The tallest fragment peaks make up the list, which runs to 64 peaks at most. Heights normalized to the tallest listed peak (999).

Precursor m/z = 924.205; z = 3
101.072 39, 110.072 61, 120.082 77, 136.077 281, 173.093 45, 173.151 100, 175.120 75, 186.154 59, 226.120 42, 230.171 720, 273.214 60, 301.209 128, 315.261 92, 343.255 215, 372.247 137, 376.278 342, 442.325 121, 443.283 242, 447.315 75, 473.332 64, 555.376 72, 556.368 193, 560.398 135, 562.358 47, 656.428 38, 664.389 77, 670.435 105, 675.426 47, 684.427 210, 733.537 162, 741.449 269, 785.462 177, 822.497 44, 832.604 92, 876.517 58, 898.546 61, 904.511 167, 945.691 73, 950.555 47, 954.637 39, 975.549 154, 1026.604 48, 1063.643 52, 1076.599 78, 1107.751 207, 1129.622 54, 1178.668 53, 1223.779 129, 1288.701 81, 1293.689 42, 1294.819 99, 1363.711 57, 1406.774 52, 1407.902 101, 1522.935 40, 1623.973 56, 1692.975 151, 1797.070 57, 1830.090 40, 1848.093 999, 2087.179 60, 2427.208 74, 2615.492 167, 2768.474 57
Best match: (+229.16)-AAALQGYATATDLADYLVK(+229.16)K(+229.16) (prob. 0.99)
Modified residues: a TMT 6/10/11-plex tag on the N-terminus, a TMT 6/10/11-plex tag on K19 and a TMT 6/10/11-plex tag on K20 | Elemental formula: C118[13C]12H211N26[15N]3O36 | Theoretical neutral mass: 2769.5885 Da | Bonds covered: 18 of 19 | Protein's organism: Cupriavidus necator | Residues the ladder does not order: D15-Y16
Peak identities:
m/z 101.072: Q immonium
m/z 136.077: Y immonium
m/z 173.093: int AT
m/z 230.171: whole tag
m/z 273.214: a1
m/z 301.209: b1
m/z 372.247: b2
m/z 376.278: y1
m/z 443.283: b3
m/z 556.368: b4
m/z 656.428: a5
m/z 684.427: b5
m/z 733.537: y2
m/z 741.449: b6
m/z 832.604: y3
m/z 876.517: a7
m/z 904.511: b7
m/z 945.691: y4
m/z 975.549: b8
m/z 1076.599: b9
m/z 1129.622: b10-H2O
m/z 1223.779: y6
m/z 1294.819: y7
m/z 1363.711: b12
m/z 1407.902: y8
m/z 1522.935: y9
m/z 1623.973: y10
m/z 2087.179: y15

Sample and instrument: Species of origin: Cupriavidus necator H16. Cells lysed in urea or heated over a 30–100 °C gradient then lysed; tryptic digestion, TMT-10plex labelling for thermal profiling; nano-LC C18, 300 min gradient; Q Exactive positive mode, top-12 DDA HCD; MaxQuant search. Experimental condition: strain: H16; material: cells. The digest was prepared with trypsin. Data were collected on Q Exactive. Fragments with a clear isotope pattern were recalculated as singly charged ions.